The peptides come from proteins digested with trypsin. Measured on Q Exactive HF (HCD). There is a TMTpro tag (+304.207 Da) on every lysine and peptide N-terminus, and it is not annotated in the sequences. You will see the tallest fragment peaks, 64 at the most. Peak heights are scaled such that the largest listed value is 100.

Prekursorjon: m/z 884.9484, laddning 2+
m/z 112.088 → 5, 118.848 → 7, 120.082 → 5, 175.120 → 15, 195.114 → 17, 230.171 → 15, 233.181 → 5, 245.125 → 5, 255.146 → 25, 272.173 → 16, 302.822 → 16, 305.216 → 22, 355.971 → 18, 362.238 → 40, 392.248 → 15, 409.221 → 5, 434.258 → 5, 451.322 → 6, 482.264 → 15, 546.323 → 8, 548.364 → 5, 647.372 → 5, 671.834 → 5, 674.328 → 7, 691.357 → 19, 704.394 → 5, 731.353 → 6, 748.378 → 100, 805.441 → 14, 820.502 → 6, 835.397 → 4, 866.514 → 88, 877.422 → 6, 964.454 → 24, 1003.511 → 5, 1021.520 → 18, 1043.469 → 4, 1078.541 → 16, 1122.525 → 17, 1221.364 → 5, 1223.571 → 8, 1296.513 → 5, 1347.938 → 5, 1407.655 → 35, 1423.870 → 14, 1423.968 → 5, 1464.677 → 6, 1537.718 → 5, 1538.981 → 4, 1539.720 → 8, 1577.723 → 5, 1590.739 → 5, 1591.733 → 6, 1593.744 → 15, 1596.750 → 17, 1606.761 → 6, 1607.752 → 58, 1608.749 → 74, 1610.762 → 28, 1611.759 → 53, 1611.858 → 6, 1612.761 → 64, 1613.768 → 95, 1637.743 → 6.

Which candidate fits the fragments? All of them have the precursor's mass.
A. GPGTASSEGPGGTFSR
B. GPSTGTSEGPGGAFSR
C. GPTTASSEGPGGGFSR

(B)
Matched b and y ions: 4 for A, 16 for B and 4 for C.

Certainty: 0.99
Identified fragments: y8 (748.378); b1 (362.238); y15 (1407.655); y10 (964.454); intact tag (305.216); y7 (691.357); b8 (1021.520); y12 (1122.525); b9 (1078.541); y1 (175.120); b6 (805.441); b3 (546.323); y13 (1223.571); y7-NH3 (674.328); y9 (877.422); y8-NH3 (731.353); b8-H2O (1003.511); immonium F (120.082); b4 (647.372); y2-NH3 (245.125); y3 (409.221); immonium R-NH3 (112.088); b5 (704.394)